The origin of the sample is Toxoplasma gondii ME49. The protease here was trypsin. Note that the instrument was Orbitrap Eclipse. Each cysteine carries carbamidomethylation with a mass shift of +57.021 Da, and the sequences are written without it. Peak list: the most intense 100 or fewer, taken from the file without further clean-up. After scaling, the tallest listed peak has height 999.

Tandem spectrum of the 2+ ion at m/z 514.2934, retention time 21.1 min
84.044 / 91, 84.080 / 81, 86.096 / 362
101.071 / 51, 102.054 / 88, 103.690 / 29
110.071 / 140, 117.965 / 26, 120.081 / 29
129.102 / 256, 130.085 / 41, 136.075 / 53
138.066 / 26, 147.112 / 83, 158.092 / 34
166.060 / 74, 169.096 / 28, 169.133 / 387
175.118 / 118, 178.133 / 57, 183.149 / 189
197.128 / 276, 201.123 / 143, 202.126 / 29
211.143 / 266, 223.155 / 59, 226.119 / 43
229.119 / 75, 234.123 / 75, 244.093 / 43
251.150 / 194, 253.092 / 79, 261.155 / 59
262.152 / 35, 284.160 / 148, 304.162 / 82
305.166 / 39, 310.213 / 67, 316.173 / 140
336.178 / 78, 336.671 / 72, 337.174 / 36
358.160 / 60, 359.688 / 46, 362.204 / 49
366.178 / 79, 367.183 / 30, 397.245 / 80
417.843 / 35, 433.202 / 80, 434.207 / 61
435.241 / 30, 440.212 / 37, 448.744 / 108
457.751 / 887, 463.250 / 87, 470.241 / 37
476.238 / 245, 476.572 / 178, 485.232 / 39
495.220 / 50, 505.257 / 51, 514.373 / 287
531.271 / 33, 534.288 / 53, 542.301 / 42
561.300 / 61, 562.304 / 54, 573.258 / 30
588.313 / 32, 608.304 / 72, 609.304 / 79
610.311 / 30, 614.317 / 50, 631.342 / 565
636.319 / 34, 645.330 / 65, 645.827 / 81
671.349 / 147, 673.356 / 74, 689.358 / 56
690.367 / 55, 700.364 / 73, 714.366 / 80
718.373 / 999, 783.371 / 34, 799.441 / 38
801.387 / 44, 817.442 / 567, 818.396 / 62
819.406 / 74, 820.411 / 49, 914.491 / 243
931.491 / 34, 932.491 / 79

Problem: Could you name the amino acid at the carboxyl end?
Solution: Lysine, symbol K.

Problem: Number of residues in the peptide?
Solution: Length: 10 residues.

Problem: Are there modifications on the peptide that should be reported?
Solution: No, there is none to report.

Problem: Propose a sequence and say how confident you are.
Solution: LPVSPATTNK [confident, 99%]

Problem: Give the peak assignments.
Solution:
mz,ion
147.112,y1
261.155,y2
362.204,y3
463.250,y4
534.288,y5
631.342,y6
316.173,y6^2
718.373,y7
359.688,y7^2
817.442,y8
914.491,y9
457.751,y9^2
211.143,b2
310.213,b3
397.245,b4
129.102,y1-18
130.085,y1-17
614.317,y6-17
700.364,y7-18
448.744,y9-18^2
183.149,a2
169.096,int(PA)
169.133,int(PV-28)
197.128,int(PV)
284.160,int(PVS)
485.232,int(PATTN)
84.080,K-17 immonium
86.096,L/I immonium
Likely co-fragmented peptide: LHDLEIEQKEER, charge 3, m/z 513.60; its peaks: y1 175.118, b2 251.150, y2 304.162, b3 366.178, y3 433.202, y4 561.300, b5 608.304, y5 689.358, y6 818.396